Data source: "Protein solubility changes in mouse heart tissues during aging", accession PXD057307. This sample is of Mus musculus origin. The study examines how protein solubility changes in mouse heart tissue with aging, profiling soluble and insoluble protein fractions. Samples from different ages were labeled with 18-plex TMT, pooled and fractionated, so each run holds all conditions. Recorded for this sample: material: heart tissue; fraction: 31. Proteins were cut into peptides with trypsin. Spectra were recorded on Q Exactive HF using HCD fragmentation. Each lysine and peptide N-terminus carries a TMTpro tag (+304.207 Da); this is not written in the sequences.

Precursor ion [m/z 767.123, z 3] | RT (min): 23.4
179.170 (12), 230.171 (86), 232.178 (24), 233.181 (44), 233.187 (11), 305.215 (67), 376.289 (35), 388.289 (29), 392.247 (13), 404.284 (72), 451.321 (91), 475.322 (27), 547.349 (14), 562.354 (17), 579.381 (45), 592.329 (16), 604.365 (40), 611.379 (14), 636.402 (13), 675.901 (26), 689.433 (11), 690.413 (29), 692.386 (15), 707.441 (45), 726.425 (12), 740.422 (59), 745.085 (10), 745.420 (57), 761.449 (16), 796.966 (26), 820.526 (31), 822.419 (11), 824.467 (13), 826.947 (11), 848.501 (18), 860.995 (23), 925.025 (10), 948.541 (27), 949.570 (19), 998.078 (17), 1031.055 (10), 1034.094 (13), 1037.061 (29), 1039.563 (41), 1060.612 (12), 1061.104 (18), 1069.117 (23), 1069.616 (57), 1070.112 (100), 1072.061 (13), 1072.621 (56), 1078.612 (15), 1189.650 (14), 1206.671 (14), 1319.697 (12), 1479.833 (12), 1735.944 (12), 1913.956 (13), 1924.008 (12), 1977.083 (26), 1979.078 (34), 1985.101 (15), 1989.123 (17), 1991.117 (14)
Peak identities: {"y(1)": 451.321, "y(2)": 579.381, "y(3)": 707.441, "y(4)": 820.526, "y(5)": 949.570, "y(6)": 1078.612, "y(7)": 1206.671, "y(9)^2": 848.501, "y(11)^2": 948.541, "b(1)": 404.284, "b(2)": 475.322, "b(3)": 604.365, "b(5)^2": 547.349, "b(6)^2": 611.379, "b(7)^2": 675.901, "b(8)": 1479.833, "b(8)^2": 740.422, "b(9)^2": 796.966, "b(10)^2": 860.995, "b(11)^2": 925.025, "y(2)-NH3": 562.354, "y(3)-H2O": 689.433, "y(3)-NH3": 690.413, "y(7)-NH3": 1189.650, "a(1)": 376.289, "p-NH3^3": 761.449, "whole tag": 305.215}
Ranking:
1. VAEGKQEEIQQK - 99%
Mods: only the fixed ones
Formula: C82[13C]21H174N20[15N]6O31
Theoretical neutral mass: 2298.3365 Da
Matched intensity: 47%
Bonds covered: 10 of 11
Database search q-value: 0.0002
Protein match: Sarcolemmal membrane-associated protein (Slmap, Q3URD3)
Protein positions: 323-334
Species: Mus musculus
Observed mass: 2298.347 Da
Residues whose order the peaks leave open: G4-K5